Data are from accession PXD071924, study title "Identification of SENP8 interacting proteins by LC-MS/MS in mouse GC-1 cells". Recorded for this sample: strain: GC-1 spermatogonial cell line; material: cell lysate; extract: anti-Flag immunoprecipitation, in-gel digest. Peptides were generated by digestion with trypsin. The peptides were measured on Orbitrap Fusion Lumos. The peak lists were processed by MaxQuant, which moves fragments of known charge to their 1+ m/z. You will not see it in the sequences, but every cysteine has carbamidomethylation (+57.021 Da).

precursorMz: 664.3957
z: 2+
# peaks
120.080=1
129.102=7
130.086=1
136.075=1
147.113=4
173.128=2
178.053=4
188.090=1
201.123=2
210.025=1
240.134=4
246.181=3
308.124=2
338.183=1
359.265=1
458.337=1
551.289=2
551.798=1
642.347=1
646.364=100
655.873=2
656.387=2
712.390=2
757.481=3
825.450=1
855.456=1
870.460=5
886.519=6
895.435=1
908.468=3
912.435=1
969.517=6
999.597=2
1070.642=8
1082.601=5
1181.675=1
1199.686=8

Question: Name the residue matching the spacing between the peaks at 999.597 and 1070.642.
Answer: Difference 71.045, in line with alanine (A) (residue mass 71.037).

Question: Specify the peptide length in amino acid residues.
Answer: Length: 12 residues.

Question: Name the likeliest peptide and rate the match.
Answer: KEALEAVEVLVK
ID confidence: high

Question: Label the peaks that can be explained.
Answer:
ion	m/z
y1-H2O	129.102
y1-NH3	130.086
y1	147.113
b2-H2O	240.134
y2	246.181
y3	359.265
y4	458.337
b6	642.347
precursor-NH3^2	655.873
y7	757.481
b8	870.460
y8	886.519
b9	969.517
y9	999.597
y10	1070.642
b10	1082.601
b11	1181.675
y11	1199.686

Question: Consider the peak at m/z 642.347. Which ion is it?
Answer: The peak at m/z 642.347 is assigned to b6, which represents the first 6 residues (KEALEA), charge 1+.

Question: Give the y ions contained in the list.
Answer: y1, y2, y3, y4, y7, y8, y9, y10 and y11.

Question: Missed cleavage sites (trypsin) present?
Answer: The enzyme failed to cut after K1, giving a count of 1.